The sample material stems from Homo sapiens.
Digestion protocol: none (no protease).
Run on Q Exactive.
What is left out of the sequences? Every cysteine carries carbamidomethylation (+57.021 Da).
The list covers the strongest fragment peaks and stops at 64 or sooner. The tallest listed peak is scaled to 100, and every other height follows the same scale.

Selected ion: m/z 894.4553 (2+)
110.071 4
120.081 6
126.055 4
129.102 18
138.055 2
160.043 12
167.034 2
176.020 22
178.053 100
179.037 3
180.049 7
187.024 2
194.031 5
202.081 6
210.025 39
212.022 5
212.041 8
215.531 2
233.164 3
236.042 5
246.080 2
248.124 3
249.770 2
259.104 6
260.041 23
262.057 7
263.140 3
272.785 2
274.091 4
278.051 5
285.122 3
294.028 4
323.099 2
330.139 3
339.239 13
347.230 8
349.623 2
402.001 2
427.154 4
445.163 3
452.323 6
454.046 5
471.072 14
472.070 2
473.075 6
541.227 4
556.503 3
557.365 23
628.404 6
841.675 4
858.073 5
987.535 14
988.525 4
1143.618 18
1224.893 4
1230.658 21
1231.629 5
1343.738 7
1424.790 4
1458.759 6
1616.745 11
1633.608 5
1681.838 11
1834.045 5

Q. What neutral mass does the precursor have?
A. Subtract 1.00728 from the m/z and multiply the result by 2: 1786.896 Da.

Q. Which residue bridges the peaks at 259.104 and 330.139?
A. The residue mass of alanine (A) is 71.037, which matches the gap of 71.035.

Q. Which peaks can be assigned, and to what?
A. 202.081 b2, 259.104 b3, 330.139 b4, 339.239 int. PLK, 347.230 y3, 427.154 b5-H2O, 445.163 b5, 452.323 int. PLKL, 541.227 b6-NH3, 557.365 y5, 628.404 y6, 987.535 y9, 1143.618 y11, 1230.658 y12, 1343.738 y13, 1458.759 y14

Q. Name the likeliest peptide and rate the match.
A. SNGADLSGVTEEAPLKLS (99%)